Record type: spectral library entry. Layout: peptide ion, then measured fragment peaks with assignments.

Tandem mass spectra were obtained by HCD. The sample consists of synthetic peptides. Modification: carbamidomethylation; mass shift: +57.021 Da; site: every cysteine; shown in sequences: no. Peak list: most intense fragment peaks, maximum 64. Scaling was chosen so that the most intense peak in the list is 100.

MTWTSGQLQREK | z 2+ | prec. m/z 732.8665
1333.684(4) (y(11)+)
1232.641(25) (y(10)+)
1215.619(4) (y(10)-NH3+)
1104.536(4)
1046.558(72) (y(9)+)
1029.535(12) (y(9)-NH3+)
1028.543(6) (y(9)-H2O+)
1002.531(4)
945.510(71) (y(8)+)
928.489(12) (y(8)-NH3+)
918.465(12)
858.481(31) (y(7)+)
841.457(5) (y(7)-NH3+)
817.416(11)
801.460(8) (y(6)+)
730.382(5)
715.388(5)
673.398(12) (y(5)+)
667.843(4)
656.374(5) (y(5)-NH3+)
616.819(7) (y(10)++)
608.803(3)
560.314(12) (y(4)+)
543.291(5) (y(4)-NH3+)
542.302(3) (y(4)-H2O+)
523.781(7) (y(9)++)
498.254(5)
480.246(6)
473.259(4) (y(8)++)
432.260(10) (y(3)+)
429.743(3) (y(7)++)
404.250(9)
401.162(14) (b(3)-H2O+)
399.187(14)
389.186(3)
381.177(11)
317.218(4)
312.156(7)
288.133(15) (internal TW)
273.120(4) (internal SGQ)
271.107(4)
270.121(9) (internal TW-H2O)
260.139(15) (internal TW-CO)
258.144(4) (y(2)-H2O+)
254.113(4)
243.112(3)
233.095(13) (b(2)+)
218.149(8)
215.084(6) (b(2)-H2O+)
213.087(3)
205.101(17) (a(2)+)
187.087(5)
179.048(4)
175.119(6)
160.079(27)
159.092(100) (immonium W)
147.112(7) (y(1)+)
140.071(3)
132.080(5)
130.086(4) (y(1)-NH3+)
130.065(14)
129.102(13) (y(1)-H2O+)
112.076(4)
104.053(7) (immonium M)
P(correct): 99%

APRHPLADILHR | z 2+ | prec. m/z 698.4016
1222.673(8)
1221.703(12)
1193.685(12)
1084.628(22) (b(10)+)
1071.608(38) (y(9)+)
1056.633(13) (a(10)+)
971.539(12) (b(9)+)
934.546(79) (y(8)+)
930.480(11)
858.458(79) (b(8)+)
818.462(9)
801.439(27)
760.440(11)
714.404(15)
689.897(27)
689.336(10)
688.842(8)
668.380(9)
624.305(11)
614.857(8)
614.365(14)
595.801(8)
584.364(22)
567.336(53)
538.345(77) (y(4)+)
474.257(15)
462.262(16) (b(4)+)
445.229(14) (b(4)-NH3+)
437.186(8)
434.263(8) (a(4)+)
429.732(19) (b(8)++)
417.235(12)
409.736(17)
392.145(18)
354.212(18)
346.177(10)
337.187(11)
325.198(39) (b(3)+)
319.139(16)
312.178(9) (y(2)+)
307.187(19) (b(3)-H2O+)
295.152(24) (y(2)-NH3+)
292.684(11)
284.172(10)
277.113(11)
274.188(9)
254.161(11) (internal PR)
252.146(15)
249.122(23)
246.156(10)
244.093(8)
240.132(10)
233.129(8)
226.118(24)
207.113(8)
205.096(15)
191.118(8)
175.119(97) (y(1)+)
147.112(9)
136.076(18)
129.102(71)
120.081(100)
112.087(13) (immonium R-NH3)
110.071(40) (immonium H)
P(correct): 99%

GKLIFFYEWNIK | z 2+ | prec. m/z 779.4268
1259.645(5) (y(9)+)
1146.563(16) (y(8)+)
1024.521(16)
1000.481(9)
999.496(13) (y(7)+)
887.378(5)
877.455(8)
853.410(7)
852.427(14) (y(6)+)
773.332(5)
762.425(10)
689.367(11) (y(5)+)
593.238(8) (internal YEWN)
587.250(15) (internal FFYE)
560.319(31) (y(4)+)
559.253(6)
543.299(9)
479.191(6) (internal YEW)
458.208(10) (internal FFY)
446.276(8)
440.181(16) (internal FYE)
430.167(8)
414.214(5) (internal WNI)
412.291(13) (b(4)+)
412.160(7)
408.228(7) (internal IFF)
384.297(13) (a(4)+)
383.266(8)
374.240(31) (y(3)+)
357.213(10) (y(3)-NH3+)
355.270(6) (internal KLI)
329.220(5)
316.129(6) (internal EW)
311.139(10) (internal FY)
301.129(19) (internal WN)
299.208(60) (b(3)+)
298.119(5) (internal EW-H2O)
295.144(16) (internal FF)
293.113(16) (internal YE)
284.103(6)
283.144(8) (internal FY-CO)
282.181(8) (b(3)-NH3+)
281.197(73) (b(3)-H2O+)
271.213(7) (a(3)+)
270.181(19)
267.149(10) (internal FF-CO)
261.160(8) (internal IF)
260.197(12) (y(2)+)
254.186(6)
252.170(5)
241.155(7)
241.081(7)
227.175(11) (internal LI)
200.139(7)
199.180(15) (internal LI-CO)
197.165(12)
186.124(76) (b(2)+)
169.097(9) (b(2)-NH3+)
159.091(12) (immonium W)
147.113(12) (y(1)+)
136.076(7) (immonium Y)
130.087(7) (y(1)-NH3+)
129.102(100) (y(1)-H2O+)
120.081(28) (immonium F)
P(correct): 99%

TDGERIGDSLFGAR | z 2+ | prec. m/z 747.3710
1337.644(1)
1319.631(2) (b(13)+)
1291.629(2) (a(13)+)
1260.639(1) (y(12)-NH3+)
1248.581(1) (b(12)+)
1191.570(2) (b(11)+)
1163.575(1) (a(11)+)
1074.564(2) (y(10)-NH3+)
1044.498(3) (b(10)+)
1016.513(1)
935.494(8) (y(9)+)
931.408(2) (b(9)+)
844.380(19) (b(8)+)
822.411(13) (y(8)+)
800.347(1)
765.391(2) (y(7)+)
738.863(11) (prec-NH3++)
738.367(9) (prec-H2O++)
730.352(2)
729.855(2)
729.354(1) (b(7)+)
725.358(16)
716.363(1)
698.850(2)
696.847(1) (y(13)++)
688.334(1) (y(13)-NH3++)
685.843(2)
650.362(30) (y(6)+)
639.334(100) (y(12)++)
630.325(2) (y(12)-H2O++)
628.305(6)
621.816(2)
563.331(1) (y(5)+)
559.247(3) (b(5)+)
546.302(9) (y(10)++)
542.224(2) (b(5)-NH3+)
537.790(2) (y(10)-NH3++)
450.246(3) (y(4)+)
433.219(3) (y(4)-NH3+)
329.145(1)
326.145(2)
303.177(2) (y(3)+)
286.151(4) (y(3)-NH3+)
274.103(1) (b(3)+)
229.130(2) (y(2)-NH3+)
217.082(2) (b(2)+)
187.108(1)
187.072(2) (internal GE)
175.119(9) (y(1)+)
158.093(3) (y(1)-NH3+)
129.103(1)
120.081(3) (immonium F)
112.087(1) (immonium R-NH3)
P(correct): 99%

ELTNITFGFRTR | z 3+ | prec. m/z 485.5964
884.472(4) (y(7)+)
867.448(7) (y(7)-NH3+)
766.399(7) (y(6)-NH3+)
663.370(6) (y(11)++)
636.358(4) (y(5)+)
634.864(17)
626.352(5)
619.331(12) (y(5)-NH3+)
612.314(10)
611.817(3)
606.828(100) (y(10)++)
603.308(4)
598.315(19) (y(10)-NH3++)
597.823(5) (y(10)-H2O++)
596.362(10)
590.303(4)
589.310(4)
584.814(7)
579.337(7) (y(4)+)
577.843(24)
576.307(3)
561.788(7)
556.304(60) (y(9)++)
547.791(21) (y(9)-NH3++)
539.280(4)
504.292(16)
499.282(58) (y(8)++)
490.274(7) (y(8)-H2O++)
467.914(6)
454.775(20)
447.732(3)
442.740(93) (y(7)++)
422.197(3)
420.728(5)
419.256(4)
408.120(4)
395.192(5)
393.212(3)
392.216(28) (y(6)++)
377.182(10)
351.206(3)
329.181(3) (internal LTN)
326.171(9) (b(3)-H2O+)
318.682(8) (y(5)++)
301.129(4)
298.684(6)
284.161(4)
284.103(9)
244.165(4)
243.134(6) (b(2)+)
225.123(9) (b(2)-H2O+)
221.128(6)
216.098(20) (internal TN)
215.139(45) (a(2)+)
214.097(5)
200.139(7)
198.088(3) (internal TN-H2O)
197.128(28)
187.087(3)
175.119(9) (y(1)+)
170.060(10)
159.092(17)
129.066(4)
120.081(5) (immonium F)
P(correct): 99%